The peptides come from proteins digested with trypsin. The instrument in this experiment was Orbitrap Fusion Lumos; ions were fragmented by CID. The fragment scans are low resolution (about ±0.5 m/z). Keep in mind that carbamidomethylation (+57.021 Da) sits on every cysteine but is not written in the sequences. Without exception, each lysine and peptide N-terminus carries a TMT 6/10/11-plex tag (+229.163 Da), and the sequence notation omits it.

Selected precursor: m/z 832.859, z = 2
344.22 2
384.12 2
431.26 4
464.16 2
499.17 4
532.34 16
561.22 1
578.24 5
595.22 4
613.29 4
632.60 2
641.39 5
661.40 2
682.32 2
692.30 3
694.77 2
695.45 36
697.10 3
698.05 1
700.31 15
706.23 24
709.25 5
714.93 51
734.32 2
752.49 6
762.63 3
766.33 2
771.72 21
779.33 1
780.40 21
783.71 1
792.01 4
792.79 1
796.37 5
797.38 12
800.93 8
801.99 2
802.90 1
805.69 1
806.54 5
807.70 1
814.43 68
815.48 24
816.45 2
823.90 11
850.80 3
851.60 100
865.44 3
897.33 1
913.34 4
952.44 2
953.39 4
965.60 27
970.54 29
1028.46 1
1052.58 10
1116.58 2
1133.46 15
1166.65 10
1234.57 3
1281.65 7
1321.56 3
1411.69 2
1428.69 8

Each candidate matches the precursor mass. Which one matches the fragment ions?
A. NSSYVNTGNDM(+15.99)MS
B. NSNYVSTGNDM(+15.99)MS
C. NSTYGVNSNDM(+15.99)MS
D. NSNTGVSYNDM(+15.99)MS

Candidate C.

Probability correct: 0.99
Peak annotations: 384.12 (y3) | 431.26 (b2) | 499.17 (y4) | 532.34 (b3) | 595.22 (y5-H2O) | 613.29 (y5) | 682.32 (y6-H2O) | 695.45 (b4) | 700.31 (y6) | 752.49 (b5) | 796.37 (y7-H2O) | 797.38 (y7-NH3) | 814.43 (y7) | 815.48 (y7 M+1) | 823.90 (p-H2O 2+) | 851.60 (b6) | 913.34 (y8) | 952.44 (y9-H2O) | 953.39 (y9-NH3) | 965.60 (b7) | 970.54 (y9) | 1052.58 (b8) | 1133.46 (y10) | 1166.65 (b9) | 1234.57 (y11) | 1281.65 (b10) | 1321.56 (y12) | 1411.69 (b11-NH3) | 1428.69 (b11)